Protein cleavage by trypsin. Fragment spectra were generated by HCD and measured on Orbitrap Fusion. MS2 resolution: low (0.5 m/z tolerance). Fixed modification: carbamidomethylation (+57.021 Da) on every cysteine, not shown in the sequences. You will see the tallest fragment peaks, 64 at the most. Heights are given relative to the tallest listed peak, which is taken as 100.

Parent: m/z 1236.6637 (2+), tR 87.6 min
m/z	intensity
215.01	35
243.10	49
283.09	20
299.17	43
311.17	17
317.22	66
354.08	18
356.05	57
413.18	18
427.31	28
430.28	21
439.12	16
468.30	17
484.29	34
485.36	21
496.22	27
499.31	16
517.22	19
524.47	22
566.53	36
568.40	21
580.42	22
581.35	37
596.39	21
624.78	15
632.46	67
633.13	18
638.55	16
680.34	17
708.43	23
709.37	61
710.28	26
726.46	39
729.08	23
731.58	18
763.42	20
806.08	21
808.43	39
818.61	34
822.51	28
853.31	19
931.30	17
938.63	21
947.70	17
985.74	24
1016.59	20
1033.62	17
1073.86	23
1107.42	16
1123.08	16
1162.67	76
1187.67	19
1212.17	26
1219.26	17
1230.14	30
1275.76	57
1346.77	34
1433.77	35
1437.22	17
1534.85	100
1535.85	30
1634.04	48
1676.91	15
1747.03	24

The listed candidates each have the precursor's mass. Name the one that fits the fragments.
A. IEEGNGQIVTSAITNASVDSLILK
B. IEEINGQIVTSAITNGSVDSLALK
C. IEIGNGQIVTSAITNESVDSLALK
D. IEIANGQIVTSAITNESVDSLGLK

Candidate D.

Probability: 99%
Assignments: [(243.10, "b(2)"), (299.17, "y(3)-18"), (317.22, "y(3)"), (427.31, "b(4)"), (430.28, "y(4)"), (499.31, "y(5)-18"), (524.47, "b(5)-17"), (580.42, "b(6)-18"), (581.35, "b(6)-17"), (632.46, "y(6)"), (638.55, "y(12)^2"), (708.43, "b(7)-18"), (709.37, "b(7)-17"), (710.28, "b(7)-17+i"), (726.46, "b(7)"), (731.58, "y(7)"), (818.61, "y(8)"), (822.51, "b(8)-17"), (938.63, "b(9)"), (947.70, "y(9)"), (1162.67, "y(11)"), (1275.76, "y(12)"), (1346.77, "y(13)"), (1433.77, "y(14)"), (1534.85, "y(15)"), (1535.85, "y(15)+i"), (1634.04, "y(16)"), (1747.03, "y(17)")]